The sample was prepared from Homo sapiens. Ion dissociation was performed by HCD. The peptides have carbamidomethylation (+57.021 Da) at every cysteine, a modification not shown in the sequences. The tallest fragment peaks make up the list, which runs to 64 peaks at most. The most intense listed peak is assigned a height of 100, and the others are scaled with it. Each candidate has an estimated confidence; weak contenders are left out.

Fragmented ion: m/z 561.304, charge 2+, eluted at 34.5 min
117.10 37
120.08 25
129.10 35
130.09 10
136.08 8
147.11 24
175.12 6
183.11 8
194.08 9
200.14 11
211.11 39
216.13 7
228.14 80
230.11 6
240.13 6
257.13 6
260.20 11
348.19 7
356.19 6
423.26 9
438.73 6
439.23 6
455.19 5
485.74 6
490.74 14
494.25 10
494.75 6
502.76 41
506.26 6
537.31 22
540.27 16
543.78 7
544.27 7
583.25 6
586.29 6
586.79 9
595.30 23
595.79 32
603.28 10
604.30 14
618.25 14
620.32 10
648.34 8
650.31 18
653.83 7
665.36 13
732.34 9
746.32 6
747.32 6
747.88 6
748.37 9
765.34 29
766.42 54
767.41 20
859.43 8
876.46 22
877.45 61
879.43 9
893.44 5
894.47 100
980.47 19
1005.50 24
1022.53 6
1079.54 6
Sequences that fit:
1) VQQTQNYLK [confident]
Mods: none; Cleavages seen: 8 of 8; Protein: Phosphatidylinositol-3,5-bisphosphate 3-phosphatase MTMR14 (MTMR14, Q8NCE2); Organism: Homo sapiens; Measured neutral mass: 1120.593 Da; Residues whose order the peaks leave open: none
Assigned peaks:
117.10 37 unknown
120.08 25 unknown
129.10 35 y1-H2O
130.09 10 y1-NH3
136.08 8 Imm-Y
147.11 24 y1
175.12 6 unknown
183.11 8 unknown
194.08 9 unknown
200.14 11 a2
211.11 39 b2-NH3
216.13 7 unknown
228.14 80 b2
230.11 6 int. QT
240.13 6 unknown
257.13 6 int. QQ
260.20 11 y2
348.19 7 unknown
356.19 6 b3
423.26 9 y3
438.73 6 y7-H2O^2
439.23 6 b4-H2O
455.19 5 unknown
485.74 6 unknown
490.74 14 unknown
494.25 10 unknown
494.75 6 unknown
502.76 41 y8-H2O^2
506.26 6 unknown
537.31 22 y4
540.27 16 unknown
543.78 7 unknown
544.27 7 unknown
583.25 6 unknown
586.29 6 unknown
586.79 9 unknown
595.30 23 unknown
595.79 32 unknown
603.28 10 unknown
604.30 14 unknown
618.25 14 unknown
620.32 10 unknown
648.34 8 y5-NH3
650.31 18 unknown
653.83 7 unknown
665.36 13 y5
732.34 9 unknown
746.32 6 unknown
747.32 6 unknown
747.88 6 unknown
748.37 9 unknown
765.34 29 unknown
766.42 54 y6
767.41 20 unknown
859.43 8 unknown
876.46 22 y7-H2O
877.45 61 y7-NH3
879.43 9 unknown
893.44 5 unknown
894.47 100 y7
980.47 19 unknown
1005.50 24 y8-NH3
1022.53 6 y8
1079.54 6 unknown